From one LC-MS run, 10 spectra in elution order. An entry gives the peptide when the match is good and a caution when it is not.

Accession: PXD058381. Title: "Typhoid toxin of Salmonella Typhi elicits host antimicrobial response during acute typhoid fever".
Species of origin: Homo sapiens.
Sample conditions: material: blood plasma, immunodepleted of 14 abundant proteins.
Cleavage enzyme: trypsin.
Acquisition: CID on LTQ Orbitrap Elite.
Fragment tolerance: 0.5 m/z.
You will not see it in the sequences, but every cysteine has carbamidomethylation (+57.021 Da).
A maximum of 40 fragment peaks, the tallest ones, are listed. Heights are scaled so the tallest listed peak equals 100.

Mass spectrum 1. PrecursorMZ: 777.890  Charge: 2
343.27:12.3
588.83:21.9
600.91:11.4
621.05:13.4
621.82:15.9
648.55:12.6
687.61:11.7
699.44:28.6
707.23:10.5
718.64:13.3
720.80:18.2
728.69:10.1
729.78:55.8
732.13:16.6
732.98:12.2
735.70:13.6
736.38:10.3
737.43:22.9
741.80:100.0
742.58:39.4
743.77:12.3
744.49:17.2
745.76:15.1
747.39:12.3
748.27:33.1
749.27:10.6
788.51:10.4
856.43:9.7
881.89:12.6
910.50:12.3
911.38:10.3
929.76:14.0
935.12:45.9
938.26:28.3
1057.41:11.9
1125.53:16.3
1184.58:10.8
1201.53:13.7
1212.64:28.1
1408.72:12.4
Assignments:
  343.27 y3
  699.44 b6
  856.43 y8
  910.50 b8
  1125.53 b10
  1184.58 a11
  1212.64 b11
  1408.72 b13
Rank 1: GLRPS[+27.9949]CPNSQSPVK (0.30); or [+27.9949]-GLRPSCPNSQSPVK (0.30)
The doubt is over which residue is modified.

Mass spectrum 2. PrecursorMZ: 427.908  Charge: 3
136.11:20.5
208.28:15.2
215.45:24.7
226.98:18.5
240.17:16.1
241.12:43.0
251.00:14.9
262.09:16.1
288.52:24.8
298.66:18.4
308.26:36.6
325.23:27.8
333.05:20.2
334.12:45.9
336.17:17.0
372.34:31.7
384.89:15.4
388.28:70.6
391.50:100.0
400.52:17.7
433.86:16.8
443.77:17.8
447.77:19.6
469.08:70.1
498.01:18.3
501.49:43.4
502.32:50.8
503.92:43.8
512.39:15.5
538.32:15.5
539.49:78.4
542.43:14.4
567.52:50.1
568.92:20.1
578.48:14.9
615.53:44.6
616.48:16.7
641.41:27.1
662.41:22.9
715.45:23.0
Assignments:
  240.17 b2-H2O
  308.26 y5 2+
  334.12 b6 2+
  372.34 y6 2+
  388.28 y3
  391.50 b7 2+
  447.77 b8 2+
  501.49 y4
  539.49 b5
  615.53 y5
  616.48 y5 isotope
Rank 1: EKGE[-18.0106]IQNILQK (0.60); or E[-18.0106]KGEIQNILQK (0.25)
The doubt is over which residue is modified.

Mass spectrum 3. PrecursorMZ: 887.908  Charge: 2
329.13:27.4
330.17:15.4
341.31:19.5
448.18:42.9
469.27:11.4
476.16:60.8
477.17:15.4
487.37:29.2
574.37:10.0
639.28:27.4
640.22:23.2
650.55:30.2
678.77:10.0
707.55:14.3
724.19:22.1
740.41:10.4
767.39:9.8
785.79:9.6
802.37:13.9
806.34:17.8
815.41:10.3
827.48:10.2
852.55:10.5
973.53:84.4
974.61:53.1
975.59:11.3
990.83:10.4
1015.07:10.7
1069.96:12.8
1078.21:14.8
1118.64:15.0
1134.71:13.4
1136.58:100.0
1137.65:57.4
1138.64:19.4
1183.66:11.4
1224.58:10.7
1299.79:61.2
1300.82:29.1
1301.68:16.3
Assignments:
  329.13 b2
  448.18 a3
  469.27 y4-H2O
  476.16 b3
  477.17 b3 isotope
  487.37 y4
  574.37 y5
  639.28 b4
  650.55 y11 2+
  802.37 b5
  973.53 y9
  974.61 y9 isotope
  1118.64 y10-H2O
  1136.58 y10
  1137.65 y10 isotope
  1299.79 y11
  1300.82 y11 isotope
Rank 1: [+27.9949]-WNFYYSPQSSPDKK (0.40)

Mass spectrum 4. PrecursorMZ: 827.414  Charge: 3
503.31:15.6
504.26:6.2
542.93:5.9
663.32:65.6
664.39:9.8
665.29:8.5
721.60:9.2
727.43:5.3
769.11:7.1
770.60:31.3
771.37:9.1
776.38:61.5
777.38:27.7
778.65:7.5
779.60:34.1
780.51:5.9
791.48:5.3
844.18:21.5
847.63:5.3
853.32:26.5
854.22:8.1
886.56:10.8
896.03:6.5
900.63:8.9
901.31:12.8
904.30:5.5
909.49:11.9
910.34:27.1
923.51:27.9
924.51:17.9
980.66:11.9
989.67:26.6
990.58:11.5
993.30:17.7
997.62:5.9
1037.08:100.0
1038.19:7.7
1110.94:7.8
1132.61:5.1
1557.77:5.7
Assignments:
  503.31 y5
  504.26 y5 isotope
  663.32 y6
  664.39 y6 isotope
  770.60 b16-H2O 2+
  776.38 y7
  777.38 y7 isotope
  779.60 b16 2+
  791.48 b8
  844.18 b17-H2O 2+
  853.32 b17 2+
  886.56 b9-H2O
  900.63 b18-H2O 2+
  904.30 b9
  909.49 b18 2+
  923.51 y8
  924.51 y8 isotope
  980.66 b19-H2O 2+
  989.67 b19 2+ or a10
  1132.61 b11
  1557.77 b16
Rank 1: EVGTPHGIILDSVD[-18.0106]AAFICPGSSR (0.20); or EVGTPHGIILDS[-18.0106]VDAAFICPGSSR (0.10); or EVGTPHGIILD[-18.0106]SVDAAFICPGSSR (0.05)
The doubt is over which residue is modified.

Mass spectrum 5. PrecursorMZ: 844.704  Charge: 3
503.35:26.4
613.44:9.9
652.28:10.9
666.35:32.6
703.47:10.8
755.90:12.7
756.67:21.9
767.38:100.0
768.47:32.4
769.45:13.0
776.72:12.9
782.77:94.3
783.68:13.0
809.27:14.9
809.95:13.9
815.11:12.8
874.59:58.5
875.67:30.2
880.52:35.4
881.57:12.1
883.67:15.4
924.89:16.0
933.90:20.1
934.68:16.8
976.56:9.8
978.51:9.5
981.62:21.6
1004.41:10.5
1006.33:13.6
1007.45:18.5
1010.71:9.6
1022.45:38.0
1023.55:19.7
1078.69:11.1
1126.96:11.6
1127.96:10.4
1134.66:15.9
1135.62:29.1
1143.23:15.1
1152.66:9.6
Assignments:
  503.35 y4
  666.35 y5
  755.90 y13 2+
  767.38 y6
  768.47 y6 isotope
  874.59 b16-H2O 2+
  880.52 y7
  881.57 y7 isotope
  883.67 b16 2+
  933.90 b17 2+
  981.62 y8
  1004.41 b9-H2O
  1022.45 b9
  1023.55 b9 isotope
  1135.62 b10
  1143.23 y20 2+
Rank 1: SCPTCTDSLLN[-17.0265]GDFTITYDVNR (0.35)

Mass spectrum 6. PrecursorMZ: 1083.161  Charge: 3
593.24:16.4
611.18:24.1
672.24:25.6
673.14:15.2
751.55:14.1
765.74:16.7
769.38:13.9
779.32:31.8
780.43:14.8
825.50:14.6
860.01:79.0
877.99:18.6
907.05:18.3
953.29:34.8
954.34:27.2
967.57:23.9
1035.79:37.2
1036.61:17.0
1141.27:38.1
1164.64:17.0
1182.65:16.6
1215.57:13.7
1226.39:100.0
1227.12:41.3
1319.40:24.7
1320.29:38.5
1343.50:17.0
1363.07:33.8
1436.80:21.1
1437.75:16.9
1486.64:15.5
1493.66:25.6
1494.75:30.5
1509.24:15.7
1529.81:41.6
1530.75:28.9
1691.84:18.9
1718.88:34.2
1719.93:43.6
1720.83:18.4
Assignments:
  593.24 b5-H2O
  611.18 b5
  672.24 b11 2+
  765.74 b12 2+
  769.38 a6
  825.50 y6
  860.01 y16 2+
  877.99 b14 2+
  953.29 y17 2+
  967.57 y8
  1035.79 y27 3+
  1141.27 b20 2+
  1164.64 y10-NH3
  1215.57 b10
  1226.39 y22 2+
  1319.40 y23 2+
  1320.29 b24-H2O 2+
  1343.50 b11
  1363.07 y24 2+
  1436.80 y13
  1437.75 y13 isotope
  1486.64 b26 2+
  1493.66 y14
  1529.81 b12
  1530.75 b12 isotope
  1718.88 y16
  1719.93 y16 isotope
Rank 1: [+27.9949]-DGWHSWPIAHQWPQGPSAVDAAFSWEEK (0.35)

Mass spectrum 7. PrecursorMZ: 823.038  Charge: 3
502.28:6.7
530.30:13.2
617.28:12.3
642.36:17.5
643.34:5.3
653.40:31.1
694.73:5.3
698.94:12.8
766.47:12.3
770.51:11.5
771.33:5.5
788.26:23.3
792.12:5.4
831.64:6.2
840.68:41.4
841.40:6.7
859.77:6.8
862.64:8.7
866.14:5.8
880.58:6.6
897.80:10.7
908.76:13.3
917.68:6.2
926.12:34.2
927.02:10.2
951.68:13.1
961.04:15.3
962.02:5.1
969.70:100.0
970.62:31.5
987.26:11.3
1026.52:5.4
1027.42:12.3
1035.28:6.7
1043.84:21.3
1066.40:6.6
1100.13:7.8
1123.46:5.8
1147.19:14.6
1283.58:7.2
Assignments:
  502.28 a5
  530.30 b5
  617.28 b6
  642.36 y10 2+
  653.40 y5
  698.94 y11 2+
  766.47 y6
  788.26 b8
  792.12 y12 2+
  840.68 y13 2+
  880.58 y7
  897.80 y14 2+
  926.12 y15 2+
  951.68 b17 2+
  969.70 y16 2+
  1123.46 y9
  1147.19 b20 2+
  1283.58 y10
Rank 1: DGFD[-18.0106]ISGNPWICDQNLSDLYR (0.40); or D[-18.0106]GFDISGNPWICDQNLSDLYR (0.40)
The doubt is over which residue is modified.

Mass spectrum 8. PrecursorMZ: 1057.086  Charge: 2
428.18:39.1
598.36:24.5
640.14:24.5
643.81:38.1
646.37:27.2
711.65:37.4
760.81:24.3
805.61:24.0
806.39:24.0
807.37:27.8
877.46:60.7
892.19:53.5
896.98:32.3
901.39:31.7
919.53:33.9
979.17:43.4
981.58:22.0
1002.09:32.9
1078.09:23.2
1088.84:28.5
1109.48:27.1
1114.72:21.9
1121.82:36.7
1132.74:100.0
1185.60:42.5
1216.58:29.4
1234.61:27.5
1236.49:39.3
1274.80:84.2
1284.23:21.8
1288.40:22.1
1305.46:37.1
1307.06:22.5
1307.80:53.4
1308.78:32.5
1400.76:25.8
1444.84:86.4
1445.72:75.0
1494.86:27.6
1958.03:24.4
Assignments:
  428.18 b5
  598.36 b7
  646.37 y6
  806.39 b9
  877.46 b10
  981.58 y9
  1114.72 b13-H2O
  1132.74 b13
  1307.80 y13
  1308.78 y13 isotope
  1444.84 y14
  1445.72 y14 isotope
Rank 1: [+27.9949]-ASAGLLGAHAAAITAYALTLTK (0.35)

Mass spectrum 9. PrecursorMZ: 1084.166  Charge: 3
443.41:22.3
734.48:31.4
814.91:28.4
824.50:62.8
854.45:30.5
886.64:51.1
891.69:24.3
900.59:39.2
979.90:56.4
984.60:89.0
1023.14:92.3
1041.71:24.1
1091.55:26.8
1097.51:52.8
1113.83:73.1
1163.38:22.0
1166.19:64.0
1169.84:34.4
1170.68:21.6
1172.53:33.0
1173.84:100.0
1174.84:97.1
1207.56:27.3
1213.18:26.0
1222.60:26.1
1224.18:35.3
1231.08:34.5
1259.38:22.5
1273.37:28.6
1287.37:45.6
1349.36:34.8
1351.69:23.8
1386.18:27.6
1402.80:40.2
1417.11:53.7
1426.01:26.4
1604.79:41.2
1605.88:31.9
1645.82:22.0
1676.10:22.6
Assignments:
  734.48 y6
  886.64 b9-NH3
  1023.14 y17 2+
  1091.55 b11
  1173.84 y9
  1231.08 y21 2+
  1259.38 b23 2+
  1402.80 y11
  1417.11 b14
  1604.79 b16
  1605.88 b16 isotope
Rank 1: TAGYGINILGMDPLSTPFDNEFYN[+0.9840]GLCNR (0.70); or TAGYGINILGMDPLSTPFDNEFYNGLCN[+0.9840]R (0.10); or TAGYGINILGMDPLSTPFDN[+0.9840]EFYNGLCNR (0.05)
The doubt is over which residue is modified.

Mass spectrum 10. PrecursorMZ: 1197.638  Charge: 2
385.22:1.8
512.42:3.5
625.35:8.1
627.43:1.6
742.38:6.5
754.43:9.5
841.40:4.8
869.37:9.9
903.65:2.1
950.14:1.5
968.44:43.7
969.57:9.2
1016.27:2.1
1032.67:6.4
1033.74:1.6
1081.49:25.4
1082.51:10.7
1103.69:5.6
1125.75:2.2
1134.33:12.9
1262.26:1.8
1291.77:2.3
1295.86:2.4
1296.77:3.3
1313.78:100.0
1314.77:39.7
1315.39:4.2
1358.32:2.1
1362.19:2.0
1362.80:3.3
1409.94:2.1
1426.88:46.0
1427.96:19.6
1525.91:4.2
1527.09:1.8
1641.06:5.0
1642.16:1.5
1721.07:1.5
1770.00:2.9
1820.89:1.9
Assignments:
  512.42 b5
  625.35 b6
  754.43 b7
  841.40 a8
  869.37 b8
  903.65 y8
  968.44 b9
  969.57 b9 isotope
  1032.67 y9
  1033.74 y9 isotope
  1081.49 b10
  1082.51 b10 isotope
  1103.69 y10
  1134.33 y21 2+
  1291.77 b12
  1295.86 y12-H2O
  1296.77 y12-NH3
  1313.78 y12
  1314.77 y12 isotope
  1362.80 b13
  1409.94 y13-NH3
  1426.88 y13
  1427.96 y13 isotope
  1525.91 y14
  1527.09 y14 isotope
  1641.06 y15
  1642.16 y15 isotope
  1770.00 y16
  1820.89 b17
Rank 1: [+27.9949]-VPTADLEDVLPLAEDITNILSK (0.90)